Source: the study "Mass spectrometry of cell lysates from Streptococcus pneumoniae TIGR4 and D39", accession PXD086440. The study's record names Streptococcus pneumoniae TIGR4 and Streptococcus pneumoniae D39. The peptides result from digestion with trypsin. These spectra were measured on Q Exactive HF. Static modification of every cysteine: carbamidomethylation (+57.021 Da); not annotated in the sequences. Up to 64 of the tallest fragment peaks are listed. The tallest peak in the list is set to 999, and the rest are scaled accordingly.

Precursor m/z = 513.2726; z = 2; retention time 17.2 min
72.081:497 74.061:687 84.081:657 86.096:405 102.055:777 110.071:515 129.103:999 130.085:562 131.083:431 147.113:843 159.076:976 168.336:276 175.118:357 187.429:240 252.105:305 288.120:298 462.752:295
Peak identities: y1 +K at 147.11, y8(2+) at 462.75, b2 +TG at 159.08, b3 +E at 288.12, y1-H2O at 129.10, y1-NH3 at 130.09, a1 at 74.06, a2 at 131.08, immonium V at 72.08, immonium K-NH3 at 84.08, immonium L/I at 86.10, immonium E at 102.06, immonium H at 110.07
Leading candidate: TGELNHQVK
Conf.: 98%
PTMs: none | Elemental formula: C43H72N14O15 | Precursor mass error: +0.5 ppm | Share of listed intensity explained: 87% | Cleavages seen: 4 of 8 | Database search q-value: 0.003 | Measured neutral mass: 1024.531 Da